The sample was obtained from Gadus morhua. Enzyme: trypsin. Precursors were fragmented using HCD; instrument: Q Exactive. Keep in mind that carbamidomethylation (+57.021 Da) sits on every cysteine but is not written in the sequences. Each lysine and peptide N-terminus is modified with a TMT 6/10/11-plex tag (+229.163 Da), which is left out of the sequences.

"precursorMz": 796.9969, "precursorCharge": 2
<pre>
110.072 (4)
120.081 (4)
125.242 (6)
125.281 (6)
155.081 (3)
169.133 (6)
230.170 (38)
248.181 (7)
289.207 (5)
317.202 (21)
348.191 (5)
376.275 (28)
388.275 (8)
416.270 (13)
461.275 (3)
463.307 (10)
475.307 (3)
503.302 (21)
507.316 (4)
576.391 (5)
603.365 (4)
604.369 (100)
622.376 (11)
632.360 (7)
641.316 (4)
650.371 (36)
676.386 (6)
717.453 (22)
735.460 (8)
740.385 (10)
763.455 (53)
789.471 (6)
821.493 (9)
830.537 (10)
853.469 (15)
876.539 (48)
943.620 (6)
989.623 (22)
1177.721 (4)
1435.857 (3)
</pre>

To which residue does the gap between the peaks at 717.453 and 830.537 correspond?
Subtraction gives 113.084, which matches the residue mass of leucine or isoleucine (L/I) (113.084).

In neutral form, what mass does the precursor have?
1591.979 Da, found by subtracting 1.00728 from the m/z and multiplying the difference by 2.

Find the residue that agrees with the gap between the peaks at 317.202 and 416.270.
Observed difference: 99.068. Matching residue: valine (V). Residue mass: 99.068.

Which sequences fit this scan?
* SVSFIIIPMK | high, 99%

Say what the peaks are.
376.275  y1
507.316  y2
604.369  y3
717.453  y4
830.537  y5
943.620  y6
1177.721  y8
317.202  b1
416.270  b2
503.302  b3
650.371  b4
763.455  b5
876.539  b6
989.623  b7
632.360  b4-H2O
289.207  a1
388.275  a2
475.307  a3
622.376  a4
735.460  a5
348.191  int. SFI
461.275  int. SFII
120.081  Imm-F
230.170  cleaved tag

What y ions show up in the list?
y1, y2, y3, y4, y5, y6 and y8.

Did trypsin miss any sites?
Zero.

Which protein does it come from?
Uncharacterized protein (A0A8C5CL23), residues 884 to 893; the same sequence is also encoded elsewhere (other genes: 6).